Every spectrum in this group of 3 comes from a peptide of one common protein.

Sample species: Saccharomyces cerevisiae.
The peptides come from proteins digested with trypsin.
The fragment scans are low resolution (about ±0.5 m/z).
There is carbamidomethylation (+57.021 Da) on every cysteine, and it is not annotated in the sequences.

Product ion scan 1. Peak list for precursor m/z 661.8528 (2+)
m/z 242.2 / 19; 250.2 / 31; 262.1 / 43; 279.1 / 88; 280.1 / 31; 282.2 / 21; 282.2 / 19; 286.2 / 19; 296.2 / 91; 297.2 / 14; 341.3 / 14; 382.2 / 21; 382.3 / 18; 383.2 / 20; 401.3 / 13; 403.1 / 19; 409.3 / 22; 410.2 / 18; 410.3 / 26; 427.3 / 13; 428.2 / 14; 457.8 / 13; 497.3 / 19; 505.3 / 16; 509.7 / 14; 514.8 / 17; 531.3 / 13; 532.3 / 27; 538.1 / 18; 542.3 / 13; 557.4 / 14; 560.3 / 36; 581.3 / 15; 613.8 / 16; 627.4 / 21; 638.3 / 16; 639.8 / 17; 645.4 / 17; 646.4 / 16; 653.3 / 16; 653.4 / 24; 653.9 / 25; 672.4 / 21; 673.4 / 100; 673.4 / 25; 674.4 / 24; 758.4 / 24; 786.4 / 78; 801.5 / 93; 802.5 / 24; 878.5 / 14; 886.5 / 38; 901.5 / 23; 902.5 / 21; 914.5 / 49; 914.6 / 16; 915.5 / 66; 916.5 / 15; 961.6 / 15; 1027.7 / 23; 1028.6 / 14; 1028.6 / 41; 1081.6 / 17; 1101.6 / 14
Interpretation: KIPAFDELINY (secure)
Peak identities:
801.5 → b7
296.2 → y2
279.1 → y2-NH3 or b5(2+)
914.5 → b8
410.3 → b4
802.5 → b7+i
1027.7 → b9
409.3 → y3
672.4 → b6
242.2 → b2
382.3 → a4
1081.6 → y9
505.3 → y4-NH3
557.4 → b5
1028.6 → b9+i

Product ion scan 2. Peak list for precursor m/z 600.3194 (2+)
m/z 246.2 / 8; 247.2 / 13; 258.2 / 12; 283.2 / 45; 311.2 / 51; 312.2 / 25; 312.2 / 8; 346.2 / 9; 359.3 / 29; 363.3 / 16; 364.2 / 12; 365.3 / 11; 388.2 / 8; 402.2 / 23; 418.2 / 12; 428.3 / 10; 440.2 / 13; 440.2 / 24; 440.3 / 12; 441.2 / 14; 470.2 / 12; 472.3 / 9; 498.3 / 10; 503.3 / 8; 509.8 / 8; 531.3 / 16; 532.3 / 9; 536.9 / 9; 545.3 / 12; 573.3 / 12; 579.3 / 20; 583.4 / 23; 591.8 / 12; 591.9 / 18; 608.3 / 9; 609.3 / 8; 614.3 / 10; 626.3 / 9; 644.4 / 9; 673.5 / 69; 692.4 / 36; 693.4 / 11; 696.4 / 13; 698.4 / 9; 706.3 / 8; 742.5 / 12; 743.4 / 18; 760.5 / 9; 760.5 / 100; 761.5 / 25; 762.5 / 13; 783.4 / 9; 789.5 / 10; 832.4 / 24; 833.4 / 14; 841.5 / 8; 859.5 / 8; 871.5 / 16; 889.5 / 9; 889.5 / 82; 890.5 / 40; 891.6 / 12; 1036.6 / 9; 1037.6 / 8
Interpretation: YFESSNILVK (secure)
Peak identities:
760.5 → y7
889.5 → y8
673.5 → y6
311.2 → b2
283.2 → a2
890.5 → y8+i
359.3 → y3
761.5 → y7+i
440.2 → b3
743.4 → y7-NH3
871.5 → y8-H2O
742.5 → y7-H2O
614.3 → b5
1036.6 → y9
472.3 → y4
246.2 → y2
841.5 → b7
509.8 → y9-H2O(2+)
1037.6 → y9+i

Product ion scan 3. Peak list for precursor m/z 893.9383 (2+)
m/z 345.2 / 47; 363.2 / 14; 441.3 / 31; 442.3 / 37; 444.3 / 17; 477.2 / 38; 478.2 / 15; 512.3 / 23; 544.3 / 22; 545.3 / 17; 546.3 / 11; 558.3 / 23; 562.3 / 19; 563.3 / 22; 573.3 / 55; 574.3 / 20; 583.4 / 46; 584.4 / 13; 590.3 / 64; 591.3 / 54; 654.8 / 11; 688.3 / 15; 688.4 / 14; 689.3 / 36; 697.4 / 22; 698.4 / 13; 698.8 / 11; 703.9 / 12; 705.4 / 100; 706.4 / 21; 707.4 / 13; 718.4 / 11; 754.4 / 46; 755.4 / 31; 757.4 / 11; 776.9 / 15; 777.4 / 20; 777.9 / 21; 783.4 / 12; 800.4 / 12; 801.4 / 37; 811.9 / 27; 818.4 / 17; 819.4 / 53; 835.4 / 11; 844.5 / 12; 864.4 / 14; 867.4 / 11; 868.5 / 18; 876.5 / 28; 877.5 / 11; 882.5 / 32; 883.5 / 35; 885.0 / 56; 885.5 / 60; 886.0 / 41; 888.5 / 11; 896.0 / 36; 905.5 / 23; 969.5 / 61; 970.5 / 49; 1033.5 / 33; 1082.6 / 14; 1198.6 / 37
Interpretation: FSQNIDLSQGNAASVHV (secure)
Peak identities:
705.4 → b6
590.3 → b5
969.5 → y10
885.0 → parent-H2O(2+)
573.3 → b5-NH3
345.2 → b3-H2O
583.4 → y6
754.4 → y8
477.2 → b4
801.4 → b7-NH3
1033.5 → b9
882.5 → y9
441.3 → y4
905.5 → b8
512.3 → y5
697.4 → y7
706.4 → b6+i
574.3 → b5-NH3+i
562.3 → a5
818.4 → b7
688.3 → b6-NH3
776.9 → y15(2+)
478.2 → b4+i
864.4 → y9-H2O
363.2 → b3
1082.6 → y11
584.4 → y6+i
698.4 → y7+i
800.4 → b7-H2O
888.5 → b8-NH3
835.4 → b16(2+)

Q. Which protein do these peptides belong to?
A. Vacuolar membrane protease (PFF1, P38244).

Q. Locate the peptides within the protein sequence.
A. YFESSNILVK (131-140), FSQNIDLSQGNAASVHV (726-742), KIPAFDELINY (943-953).

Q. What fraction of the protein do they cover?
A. The covered part amounts to 38 of 976 residues (4%).